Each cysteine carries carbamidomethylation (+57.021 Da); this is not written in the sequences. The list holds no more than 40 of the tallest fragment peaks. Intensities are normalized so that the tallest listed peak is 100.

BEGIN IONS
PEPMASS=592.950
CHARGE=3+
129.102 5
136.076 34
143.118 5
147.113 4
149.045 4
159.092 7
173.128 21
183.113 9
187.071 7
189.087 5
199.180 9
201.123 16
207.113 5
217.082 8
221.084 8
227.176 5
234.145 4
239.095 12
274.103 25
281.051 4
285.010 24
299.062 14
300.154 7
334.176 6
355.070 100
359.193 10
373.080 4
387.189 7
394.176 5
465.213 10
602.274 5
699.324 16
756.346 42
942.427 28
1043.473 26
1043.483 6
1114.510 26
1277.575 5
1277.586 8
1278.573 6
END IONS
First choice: ISEGLYATWGPHACSK
Confidence in the match: 99%
Close rivals: none
Monoisotopic mass: 1775.8301 Da | Bond coverage: 13 of 15 | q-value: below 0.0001 | From protein: Thiamine thiazole synthase (thi4, A0A060HED3) | Residues: 99-114 | Protein's organism: Nitrososphaera viennensis | Observed mass: 1775.828 Da
Peaks accounted for:
m/z 147.113: y(1)
m/z 234.145: y(2)
m/z 394.176: y(3)
m/z 465.213: y(4)
m/z 602.274: y(5)
m/z 699.324: y(6)
m/z 756.346: y(7)
m/z 942.427: y(8)
m/z 1043.473: y(9)
m/z 1114.510: y(10)
m/z 1277.575: y(11)
m/z 201.123: b(2)
m/z 387.189: b(4)
m/z 129.102: y(1)-H2O
m/z 183.113: b(2)-H2O
m/z 173.128: a(2)
m/z 359.193: a(4)
m/z 187.071: int(EG)
m/z 189.087: int(SE-CO)
m/z 217.082: int(SE)
m/z 274.103: int(SEG)
m/z 300.154: int(EGL)
m/z 334.176: int(GLY)
m/z 136.076: immonium Y
m/z 159.092: immonium W
m/z 1278.573: y(11) isotope

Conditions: Sample origin: Nitrososphaera viennensis EN76. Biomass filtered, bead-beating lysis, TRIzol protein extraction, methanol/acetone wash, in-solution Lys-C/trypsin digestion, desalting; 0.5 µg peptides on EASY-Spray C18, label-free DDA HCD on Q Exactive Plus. The proteins had been digested by trypsin. MS/MS acquired on Q Exactive Plus. Processing: isotope clusters collapsed and converted to charge 1; other peaks left as measured.